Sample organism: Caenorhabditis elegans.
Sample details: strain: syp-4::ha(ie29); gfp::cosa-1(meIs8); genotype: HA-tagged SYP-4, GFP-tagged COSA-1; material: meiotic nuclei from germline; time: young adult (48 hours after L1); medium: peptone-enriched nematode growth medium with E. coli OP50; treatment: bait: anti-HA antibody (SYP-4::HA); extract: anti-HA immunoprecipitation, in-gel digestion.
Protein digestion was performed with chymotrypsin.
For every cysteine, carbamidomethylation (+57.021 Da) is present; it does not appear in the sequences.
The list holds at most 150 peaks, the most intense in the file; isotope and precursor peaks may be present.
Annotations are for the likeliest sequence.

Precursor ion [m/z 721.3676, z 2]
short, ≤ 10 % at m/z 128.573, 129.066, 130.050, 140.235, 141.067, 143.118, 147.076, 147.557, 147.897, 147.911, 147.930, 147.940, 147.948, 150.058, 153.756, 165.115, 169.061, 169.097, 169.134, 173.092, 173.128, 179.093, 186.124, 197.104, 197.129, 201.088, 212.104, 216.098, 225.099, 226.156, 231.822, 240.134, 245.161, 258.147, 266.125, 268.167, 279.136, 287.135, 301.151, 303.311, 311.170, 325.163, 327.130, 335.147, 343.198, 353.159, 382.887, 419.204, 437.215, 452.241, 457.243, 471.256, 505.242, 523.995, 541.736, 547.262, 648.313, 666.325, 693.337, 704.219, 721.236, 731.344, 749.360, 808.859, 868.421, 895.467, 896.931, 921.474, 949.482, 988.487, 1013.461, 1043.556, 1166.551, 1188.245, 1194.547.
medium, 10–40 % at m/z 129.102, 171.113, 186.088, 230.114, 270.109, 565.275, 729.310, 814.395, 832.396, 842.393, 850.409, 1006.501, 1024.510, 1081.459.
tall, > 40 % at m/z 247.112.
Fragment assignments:
* 201.09 = b2 +EA
* 437.22 = b4 +VH
* 565.28 = b5 +Q
* 666.33 = b6 +T
* 868.42 = b8 +TT
* 1024.51 = b10 +VG
* 230.11 = y2-H2O
* 287.14 = y3-H2O
* 457.24 = y5-H2O
* 419.20 = b4-H2O
* 547.26 = b5-H2O
* 648.31 = b6-H2O
* 749.36 = b7-H2O
* 850.41 = b8-H2O
* 949.48 = b9-H2O
* 1006.50 = b10-H2O
* 173.09 = a2
* 240.13 = internal TVG-H2O
* 258.15 = internal TVG
Proposed sequence: EAVHQTTTVGLGQT - 90%
Modified residues: none | Molecular formula: C60H100N18O23 | Calculated mass: 1440.7209 Da | Mass error: -0.2 ppm | Backbone bonds with an ion: 6 of 13 | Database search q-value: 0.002 | Source protein: Succinate--CoA ligase [ADP/GDP-forming] subunit alpha, mitochondrial (sucl-2, O02642) | Taxon: Caenorhabditis elegans | Peptide ends: one end was not made by the enzyme